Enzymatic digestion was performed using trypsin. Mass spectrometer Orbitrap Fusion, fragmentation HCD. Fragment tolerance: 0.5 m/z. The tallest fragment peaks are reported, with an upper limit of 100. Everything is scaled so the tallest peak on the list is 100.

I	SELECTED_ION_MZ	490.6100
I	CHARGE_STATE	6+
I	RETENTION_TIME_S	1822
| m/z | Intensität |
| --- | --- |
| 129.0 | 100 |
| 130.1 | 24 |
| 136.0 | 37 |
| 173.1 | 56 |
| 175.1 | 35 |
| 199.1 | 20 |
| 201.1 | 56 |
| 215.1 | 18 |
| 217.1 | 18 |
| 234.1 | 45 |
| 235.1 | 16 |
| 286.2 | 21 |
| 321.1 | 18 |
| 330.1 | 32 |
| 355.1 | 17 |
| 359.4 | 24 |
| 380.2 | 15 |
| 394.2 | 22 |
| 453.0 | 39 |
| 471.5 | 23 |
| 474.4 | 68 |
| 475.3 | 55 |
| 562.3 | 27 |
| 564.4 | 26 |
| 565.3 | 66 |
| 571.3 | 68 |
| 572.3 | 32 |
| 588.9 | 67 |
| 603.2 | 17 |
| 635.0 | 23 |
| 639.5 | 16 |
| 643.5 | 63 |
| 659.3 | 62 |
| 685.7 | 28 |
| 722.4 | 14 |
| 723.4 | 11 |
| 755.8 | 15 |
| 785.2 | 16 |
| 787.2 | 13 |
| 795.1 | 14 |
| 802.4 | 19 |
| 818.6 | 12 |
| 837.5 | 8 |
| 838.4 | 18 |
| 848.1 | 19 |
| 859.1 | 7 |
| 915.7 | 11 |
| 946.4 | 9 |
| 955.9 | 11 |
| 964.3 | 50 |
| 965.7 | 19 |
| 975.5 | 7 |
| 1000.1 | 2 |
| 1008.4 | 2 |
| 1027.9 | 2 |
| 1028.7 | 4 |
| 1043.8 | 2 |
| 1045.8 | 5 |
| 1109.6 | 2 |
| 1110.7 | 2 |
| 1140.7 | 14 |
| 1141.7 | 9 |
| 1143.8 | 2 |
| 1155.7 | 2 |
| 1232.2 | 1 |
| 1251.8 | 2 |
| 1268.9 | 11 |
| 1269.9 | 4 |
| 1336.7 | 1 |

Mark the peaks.
y1 +R = 175.1, y3 +NW = 475.3, y4 +S = 562.3, y5 +P = 659.3, y5^2 = 330.1, y6^2 +K = 394.2, y13^2 = 795.1, y14^2 +K = 859.1, y17^3 +KPL = 685.7, y20^3 +PTV = 785.2, b2 +AE = 201.1, b5 +GTD = 474.4, b15^2 = 802.4, b21^2 = 1140.7, a2 = 173.1, y16^3 or b18^3 = 643.5, y15^2 or b17^2 = 915.7, y16^2 or b18^2 = 964.3

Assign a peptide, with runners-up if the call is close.
1) AEGTDIPTVKPLKPRPEPPKKPSNWR, 0.99